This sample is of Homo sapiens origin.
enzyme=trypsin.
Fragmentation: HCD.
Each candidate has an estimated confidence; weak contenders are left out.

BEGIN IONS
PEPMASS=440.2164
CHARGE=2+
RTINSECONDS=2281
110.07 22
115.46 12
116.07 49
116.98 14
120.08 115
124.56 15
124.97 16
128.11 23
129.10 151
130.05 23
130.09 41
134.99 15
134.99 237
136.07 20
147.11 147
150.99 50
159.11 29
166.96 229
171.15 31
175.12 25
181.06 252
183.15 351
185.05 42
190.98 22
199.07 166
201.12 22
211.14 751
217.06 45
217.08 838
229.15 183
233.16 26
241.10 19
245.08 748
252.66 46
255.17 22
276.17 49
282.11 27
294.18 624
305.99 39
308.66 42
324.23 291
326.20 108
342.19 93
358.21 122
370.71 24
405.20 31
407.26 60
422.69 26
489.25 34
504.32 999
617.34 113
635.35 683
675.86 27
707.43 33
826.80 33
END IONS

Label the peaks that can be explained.
147.11 [y1], 294.18 [y2], 407.26 [y3], 504.32 [y4], 252.66 [y4²⁺], 635.35 [y5], 245.08 [b2], 129.10 [y1-H2O], 130.09 [y1-NH3], 276.17 [y2-H2O], 217.08 [a2], 183.15 [internal-PI-CO], 211.14 [internal-PI], 342.19 [internal-MPI], 358.21 [internal-PIF], 489.25 [internal-MPIF], 120.08 [immonium F]

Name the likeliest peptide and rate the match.
  DEMPIFK (prob. 0.99)

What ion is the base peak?
The ion at m/z 504.32 is y4, corresponding to the last 4 residues (PIFK), charge 1+.

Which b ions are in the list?
b2.

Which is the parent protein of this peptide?
E3 ubiquitin-protein ligase DZIP3 (DZIP3, Q86Y13), residues 381 to 387.